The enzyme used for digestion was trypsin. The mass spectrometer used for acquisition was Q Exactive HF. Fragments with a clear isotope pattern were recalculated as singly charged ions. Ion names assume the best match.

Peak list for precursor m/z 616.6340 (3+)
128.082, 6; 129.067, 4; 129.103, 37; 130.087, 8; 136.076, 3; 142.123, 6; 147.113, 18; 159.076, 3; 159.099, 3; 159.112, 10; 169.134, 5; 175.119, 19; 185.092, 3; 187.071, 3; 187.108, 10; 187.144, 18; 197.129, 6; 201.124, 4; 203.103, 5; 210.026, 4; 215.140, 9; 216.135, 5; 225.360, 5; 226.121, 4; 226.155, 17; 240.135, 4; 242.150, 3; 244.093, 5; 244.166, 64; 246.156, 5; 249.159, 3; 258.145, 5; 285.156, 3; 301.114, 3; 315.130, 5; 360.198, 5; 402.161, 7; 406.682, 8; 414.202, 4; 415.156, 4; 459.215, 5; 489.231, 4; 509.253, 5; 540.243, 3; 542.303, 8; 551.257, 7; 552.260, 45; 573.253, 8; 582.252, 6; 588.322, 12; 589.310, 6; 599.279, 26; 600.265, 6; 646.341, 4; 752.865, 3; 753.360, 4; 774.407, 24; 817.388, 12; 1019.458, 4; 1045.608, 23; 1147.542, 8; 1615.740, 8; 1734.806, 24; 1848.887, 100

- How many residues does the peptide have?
  Its length is 16 residues.

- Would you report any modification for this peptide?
  None to report.

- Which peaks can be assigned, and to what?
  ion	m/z
y1 +K	147.11
y2 +P	244.17
y6	646.34
y9 +EED	1019.46
y10 +K	1147.54
y13^2+ +DNK	752.87
y14^2+ +E	817.39
y15 +T	1734.81
b2 +LT	215.14
b4 +ED	459.22
b5 +N	573.25
y1-H2O	129.10
y1-NH3	130.09
y2-H2O	226.16
y14-H2O	1615.74
b2-H2O	197.13
a2	187.14
y13^2+ 13C	753.36

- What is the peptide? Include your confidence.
  LTEDNKKEEDSESVPK (almost certain)

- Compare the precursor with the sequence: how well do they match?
  Since the calculated m/z is 616.6338, the error works out to +0.3 ppm.